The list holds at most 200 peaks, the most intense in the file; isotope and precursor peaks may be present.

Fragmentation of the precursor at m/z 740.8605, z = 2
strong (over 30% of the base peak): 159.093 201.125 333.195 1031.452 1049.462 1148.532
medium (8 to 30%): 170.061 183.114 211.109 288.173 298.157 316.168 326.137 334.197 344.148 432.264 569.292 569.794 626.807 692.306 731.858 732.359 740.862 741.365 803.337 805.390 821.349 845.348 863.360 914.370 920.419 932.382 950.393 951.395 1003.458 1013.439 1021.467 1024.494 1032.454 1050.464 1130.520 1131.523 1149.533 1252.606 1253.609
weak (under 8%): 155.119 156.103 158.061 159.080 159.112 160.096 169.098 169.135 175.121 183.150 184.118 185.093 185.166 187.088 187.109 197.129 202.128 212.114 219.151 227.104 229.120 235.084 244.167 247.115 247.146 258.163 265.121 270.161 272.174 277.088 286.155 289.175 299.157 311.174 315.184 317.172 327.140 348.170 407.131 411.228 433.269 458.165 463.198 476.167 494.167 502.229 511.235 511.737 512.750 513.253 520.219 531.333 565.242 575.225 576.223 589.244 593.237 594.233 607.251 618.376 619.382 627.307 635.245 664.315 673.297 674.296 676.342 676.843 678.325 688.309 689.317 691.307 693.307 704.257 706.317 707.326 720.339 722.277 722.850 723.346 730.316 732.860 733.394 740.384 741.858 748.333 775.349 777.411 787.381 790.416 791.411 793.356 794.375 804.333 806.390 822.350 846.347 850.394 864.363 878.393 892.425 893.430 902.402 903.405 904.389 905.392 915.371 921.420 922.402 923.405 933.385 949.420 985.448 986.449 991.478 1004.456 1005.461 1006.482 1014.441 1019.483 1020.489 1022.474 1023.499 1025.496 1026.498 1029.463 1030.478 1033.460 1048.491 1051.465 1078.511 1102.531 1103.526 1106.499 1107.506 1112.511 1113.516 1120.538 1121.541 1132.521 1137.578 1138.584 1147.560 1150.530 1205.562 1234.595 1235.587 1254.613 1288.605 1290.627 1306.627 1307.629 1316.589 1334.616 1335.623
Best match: EVDIN(-nh3)HGDSVVWK (confidence 70%)
Observed mass: 1479.706 Da
Peaks accounted for: 159.093 immonium W | 333.195 y(2) | 201.125 a(2) | 1148.532 b(11) | 1031.452 b(10)-H2O | 1049.462 b(10) | 950.393 b(9) | 932.382 b(9)-H2O | 1149.533 b(11) isotope | 1130.520 b(11)-H2O | 316.168 y(2)-NH3 | 741.365 precursor^2+ isotope | 1050.464 b(10) isotope | 740.862 precursor^2+ | 211.109 b(2)-H2O | 1032.454 b(10)-H2O isotope | 326.137 b(3)-H2O | 569.292 y(10)^2+ | 1024.494 y(9) | 1252.606 y(11) | 731.858 precursor-H2O^2+ | 863.360 b(8) | 626.807 y(11)^2+ | 432.264 y(3) | 1021.467 a(10) | 732.359 precursor-H2O^2+ isotope | 1131.523 b(11)-H2O isotope | 344.148 b(3) | 334.197 y(2) isotope | 845.348 b(8)-H2O | 569.794 y(10)^2+ isotope | 951.395 b(9) isotope | 1253.609 y(11) isotope | 933.385 b(9)-H2O isotope | 229.120 b(2) | 160.096 immonium W isotope | 1025.496 y(9) isotope | 627.307 y(11)^2+ isotope | 315.184 y(2)-H2O | 1120.538 a(11) | 512.750 y(9)^2+ | 1022.474 a(10) isotope | 1137.578 y(10) | 676.342 y(12)^2+ | 202.128 a(2) isotope | 864.363 b(8) isotope | 790.416 y(7) | 846.347 b(8)-H2O isotope | 748.333 b(7) | 1334.616 b(12) | 922.402 a(9) | 1138.584 y(10) isotope | 407.131 int N(-nh3)HGD | 673.297 b(6)-H2O | 676.843 y(12)^2+ isotope | 1121.541 a(11) isotope | 1150.530 b(11) 2nd isotope | 730.316 b(7)-H2O | 317.172 y(2)-NH3 isotope | 1335.623 b(12) isotope | 733.394 y(6) | 674.296 b(6)-H2O isotope | 1051.465 b(10) 2nd isotope | 433.269 y(3) isotope | 187.109 int SV | 327.140 b(3)-H2O isotope | 169.098 int SV-H2O | 513.253 y(9)^2+ isotope | 1033.460 b(10)-H2O 2nd isotope | 348.170 int IN(-nh3)H | 720.339 a(7) | 691.307 b(6) | 212.114 b(2)-H2O isotope | 1235.587 y(11)-NH3 | 732.860 precursor-H2O^2+ 2nd isotope | 1234.595 y(11)-H2O | 235.084 int N(-nh3)H | 531.333 y(4) | 1132.521 b(11)-H2O 2nd isotope | 463.198 int DIN(-nh3)H | 1006.482 y(9)-H2O | 923.405 a(9) isotope | 1026.498 y(9) 2nd isotope | 1254.613 y(11) 2nd isotope

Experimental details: Sample species: Bombyx mori. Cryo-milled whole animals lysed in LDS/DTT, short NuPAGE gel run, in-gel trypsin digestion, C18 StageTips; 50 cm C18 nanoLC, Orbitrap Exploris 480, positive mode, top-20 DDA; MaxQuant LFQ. Proteins were cut into peptides with trypsin. Mass spectrometer Orbitrap Exploris 480, fragmentation HCD.